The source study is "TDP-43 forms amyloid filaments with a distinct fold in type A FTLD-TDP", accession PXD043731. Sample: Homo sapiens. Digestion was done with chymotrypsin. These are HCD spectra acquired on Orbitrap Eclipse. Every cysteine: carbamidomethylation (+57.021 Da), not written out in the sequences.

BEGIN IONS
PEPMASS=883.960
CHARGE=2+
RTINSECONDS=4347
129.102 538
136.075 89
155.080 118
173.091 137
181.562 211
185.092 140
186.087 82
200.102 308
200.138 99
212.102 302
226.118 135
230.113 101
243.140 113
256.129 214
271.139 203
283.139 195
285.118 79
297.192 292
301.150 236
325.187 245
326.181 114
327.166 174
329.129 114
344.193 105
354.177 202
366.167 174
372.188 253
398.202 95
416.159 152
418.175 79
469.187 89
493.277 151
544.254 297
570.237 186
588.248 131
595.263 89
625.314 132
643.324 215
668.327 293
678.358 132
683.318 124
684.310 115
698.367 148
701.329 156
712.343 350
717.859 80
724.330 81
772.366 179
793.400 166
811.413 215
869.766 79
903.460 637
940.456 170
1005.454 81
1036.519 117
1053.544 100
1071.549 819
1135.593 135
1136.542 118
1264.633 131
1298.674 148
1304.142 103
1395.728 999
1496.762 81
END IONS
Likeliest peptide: GAAATPGGLPAPCASKVEL
How sure: fairly confident
Formula: C76H127N21O25S; Monoisotopic mass: 1765.9033 Da; Explained intensity: 50%; Bonds covered: 6 of 18; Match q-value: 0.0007; From protein: Copine-7 (CPNE7, Q9UBL6); Termini: one end was not made by the enzyme; Order taken from the database: G1-A3, G7-L9, P10-A11, P12-L19
Annotation:
* 903.46 = y8
* 1071.55 = y10
* 1298.67 = y13
* 1395.73 = y14
* 698.37 = y14^2
* 1496.76 = y15
* 200.10 = b3
* 271.14 = b4
* 372.19 = b5
* 1053.54 = y10-H2O
* 811.41 = y17-NH3^2
* 354.18 = b5-H2O
* 678.36 = b9-H2O
* 344.19 = a5
* 212.10 = internal PGG
* 256.13 = internal TPG
* 325.19 = internal PGGL
* 327.17 = internal ATPG
* 329.13 = internal APC
* 416.16 = internal PCAS
* 493.28 = internal PGGLPA
* 544.25 = internal PCASK
* 643.32 = internal PCASKV